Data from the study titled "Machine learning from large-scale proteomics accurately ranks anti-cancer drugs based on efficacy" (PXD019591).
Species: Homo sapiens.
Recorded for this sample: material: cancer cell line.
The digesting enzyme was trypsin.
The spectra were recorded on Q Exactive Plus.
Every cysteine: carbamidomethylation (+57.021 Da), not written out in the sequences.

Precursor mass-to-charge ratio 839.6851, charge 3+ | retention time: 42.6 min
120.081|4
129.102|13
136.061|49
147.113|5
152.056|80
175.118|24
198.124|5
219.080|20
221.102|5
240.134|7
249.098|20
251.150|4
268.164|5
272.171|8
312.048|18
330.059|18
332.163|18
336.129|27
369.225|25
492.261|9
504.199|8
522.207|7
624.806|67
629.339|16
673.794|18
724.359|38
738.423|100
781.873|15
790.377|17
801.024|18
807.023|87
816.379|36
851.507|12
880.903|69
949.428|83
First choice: [-17.0265]-QHSWHES[+79.9663]DSFTENAPCRPLR, probability 0.90
Modifications: cyclisation to pyroglutamate on the N-terminus and phosphorylation on S7 | Elemental formula: C104H150N33O37PS | Calculated monoisotopic mass: 2516.0329 Da | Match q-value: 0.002 | Precursor neutral mass: 2516.033 Da | Order taken from the database: Q1-H2, H5-S7, S9-E12, N13-L19
Explained peaks:
175.12	y1
492.26	y8^2+
724.36	y12^2+
781.87	y13^2+
249.10	b2
336.13	b3
522.21	b4
816.38	y14-H3PO4^2+
880.90	y15-H3PO4^2+
949.43	y16-H3PO4^2+
504.20	b4-H2O
221.10	a2
807.02	parent-H3PO4^3+
120.08	F immonium